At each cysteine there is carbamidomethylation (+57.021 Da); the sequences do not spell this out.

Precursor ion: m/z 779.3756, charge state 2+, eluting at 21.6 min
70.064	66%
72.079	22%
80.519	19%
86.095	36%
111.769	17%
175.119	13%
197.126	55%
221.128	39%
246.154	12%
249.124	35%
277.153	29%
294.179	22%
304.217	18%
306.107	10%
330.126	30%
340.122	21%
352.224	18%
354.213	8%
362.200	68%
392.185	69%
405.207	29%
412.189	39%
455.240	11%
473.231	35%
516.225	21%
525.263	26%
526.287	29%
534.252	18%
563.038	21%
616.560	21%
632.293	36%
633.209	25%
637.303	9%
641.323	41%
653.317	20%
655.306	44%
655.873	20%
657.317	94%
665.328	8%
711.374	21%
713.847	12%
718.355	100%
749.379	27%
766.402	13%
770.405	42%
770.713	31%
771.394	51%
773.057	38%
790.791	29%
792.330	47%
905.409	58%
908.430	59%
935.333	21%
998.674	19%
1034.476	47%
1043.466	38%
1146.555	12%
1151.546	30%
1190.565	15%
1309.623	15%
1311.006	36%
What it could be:
1) TFYLQLCPSSDAR (confidence 90%)
PTMs: only the fixed ones | Elemental formula: C68H104N18O22S | Monoisotopic mass: 1556.7293 Da | Bond coverage: 8 of 12 | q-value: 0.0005 | Precursor neutral mass: 1556.737 Da | Residues the ladder does not order: T1-F2, P8-D11
What each peak is: y1 (175.119) | y2 (246.154) | y6 (632.293) | y7 (792.330) | y8 (905.409) | y10 (1146.555) | y11 (1309.623) | y11^2 (655.306) | b2 (249.124) | b3 (412.189) | b4 (525.263) | b5 (653.317) | b6 (766.402) | b6-17 (749.379) | b7-18 (908.430) | a2 (221.128) | imm(P) (70.064) | imm(L/I) (86.095)

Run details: Species sampled: Equus caballus. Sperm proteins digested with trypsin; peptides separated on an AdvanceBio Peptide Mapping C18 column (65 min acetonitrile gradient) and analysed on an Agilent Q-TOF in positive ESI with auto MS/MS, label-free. The sample: material: spermatozoa; method: reversed-phase UHPLC, positive ESI, Q-TOF, auto MS/MS, label-free. The proteins had been digested by trypsin. MS2 fragmentation method: CID.